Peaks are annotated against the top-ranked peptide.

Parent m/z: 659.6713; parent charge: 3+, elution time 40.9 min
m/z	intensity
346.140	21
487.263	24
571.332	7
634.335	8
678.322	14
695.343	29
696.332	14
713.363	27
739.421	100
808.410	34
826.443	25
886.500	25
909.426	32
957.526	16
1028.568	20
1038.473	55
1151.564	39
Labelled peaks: 487.263 (y4); 634.335 (y5 +F); 909.426 (y7 +TC(pam)); 1038.473 (y8 +E); 1151.564 (y9 +I); 713.363 (b8); 826.443 (b9 +I); 695.343 (b8-H2O); 696.332 (b8-NH3)
Peptide matches:
#1 QSLVNGGGIIETC(pam)FWPGK, tentative, 40%
Measured neutral mass: 1975.992 Da

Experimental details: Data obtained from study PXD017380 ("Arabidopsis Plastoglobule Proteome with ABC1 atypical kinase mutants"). Organism: Arabidopsis thaliana. Conditions of this sample: strain: Col-0; time: 2.5 weeks growth; medium: soil, 16 hour photoperiod. Protein cleavage by trypsin. MS/MS acquired on Q Exactive.